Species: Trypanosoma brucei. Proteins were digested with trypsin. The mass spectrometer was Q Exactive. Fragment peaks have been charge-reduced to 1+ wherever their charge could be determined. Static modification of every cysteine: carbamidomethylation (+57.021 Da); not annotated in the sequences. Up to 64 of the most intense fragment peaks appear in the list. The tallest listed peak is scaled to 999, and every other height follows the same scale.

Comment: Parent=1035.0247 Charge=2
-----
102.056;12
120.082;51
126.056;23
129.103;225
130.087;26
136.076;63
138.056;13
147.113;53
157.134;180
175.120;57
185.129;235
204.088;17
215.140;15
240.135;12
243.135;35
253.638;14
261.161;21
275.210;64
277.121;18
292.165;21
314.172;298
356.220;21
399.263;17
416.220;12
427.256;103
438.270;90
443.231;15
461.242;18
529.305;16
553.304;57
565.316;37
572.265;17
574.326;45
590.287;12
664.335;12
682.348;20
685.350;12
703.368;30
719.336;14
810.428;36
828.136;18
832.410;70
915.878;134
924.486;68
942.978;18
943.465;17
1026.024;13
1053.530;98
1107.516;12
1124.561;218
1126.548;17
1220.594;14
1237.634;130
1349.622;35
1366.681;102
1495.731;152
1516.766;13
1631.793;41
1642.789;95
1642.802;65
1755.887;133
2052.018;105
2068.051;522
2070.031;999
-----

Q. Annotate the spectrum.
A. 147.113 -> y1, 275.210 -> y2, 438.270 -> y3, 553.304 -> y4, 682.348 -> y5, 810.428 -> y6, 924.486 -> y7, 1053.530 -> y8, 1124.561 -> y9, 1237.634 -> y10, 1366.681 -> y11, 1495.731 -> y12, 1642.802 -> y13, 1755.887 -> y14, 942.978 -> y15++, 185.129 -> b2, 314.172 -> b3, 427.256 -> b4, 574.326 -> b5, 703.368 -> b6, 832.410 -> b7, 1516.766 -> b13, 1631.793 -> b14, 129.103 -> y1-H2O, 130.087 -> y1-NH3, 664.335 -> y5-H2O, 1107.516 -> y9-NH3, 1220.594 -> y10-NH3, 685.350 -> b6-H2O, 157.134 -> a2, 399.263 -> a4, 1026.024 -> parent-H2O++, 215.140 -> int. LE-CO, 243.135 -> int. LE, 261.161 -> int. LF, 277.121 -> int. FE, 292.165 -> int. YK, 356.220 -> int. LEL, 102.056 -> imm E, 120.082 -> imm F, 136.076 -> imm Y

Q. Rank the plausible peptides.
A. ALELFEELAENKEDYKK [confident, 99%]

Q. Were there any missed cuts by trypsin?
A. Missed cleavages: 2; C-terminal to K12 and K16.